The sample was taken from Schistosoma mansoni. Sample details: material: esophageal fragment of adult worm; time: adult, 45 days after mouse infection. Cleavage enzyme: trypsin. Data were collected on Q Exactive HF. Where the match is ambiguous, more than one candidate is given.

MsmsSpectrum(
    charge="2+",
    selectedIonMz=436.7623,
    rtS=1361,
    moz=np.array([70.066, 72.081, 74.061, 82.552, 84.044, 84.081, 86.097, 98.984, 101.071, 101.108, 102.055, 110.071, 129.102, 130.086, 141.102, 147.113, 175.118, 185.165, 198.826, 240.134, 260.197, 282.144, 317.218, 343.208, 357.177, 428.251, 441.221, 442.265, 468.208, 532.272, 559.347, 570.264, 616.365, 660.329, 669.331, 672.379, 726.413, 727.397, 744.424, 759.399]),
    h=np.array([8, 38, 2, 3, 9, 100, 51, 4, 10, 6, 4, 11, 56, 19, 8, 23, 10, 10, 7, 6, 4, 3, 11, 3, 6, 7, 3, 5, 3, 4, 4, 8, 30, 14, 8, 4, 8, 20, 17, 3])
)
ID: KQGLEGLK
Match probability: 99%
Monoisotopic mass: 871.5127 Da | Error: -3.1 ppm | Matched intensity: 71% | Bond coverage: 6 of 7 | Measured neutral mass: 871.510 Da
Fragment matches: {"84.081": "imm(K-NH3)", "129.102": "y1-H2O", "86.097": "imm(L/I)", "616.365": "y6", "147.113": "y1", "727.397": "y7-NH3", "130.086": "y1-NH3", "744.424": "y7", "317.218": "y3", "101.071": "imm(Q)", "84.044": "imm(E-H2O)", "726.413": "b7", "428.251": "prec-NH3++", "357.177": "int(GLEG)", "240.134": "b2-NH3", "101.108": "a1", "102.055": "imm(E)", "260.197": "y2", "559.347": "y5"}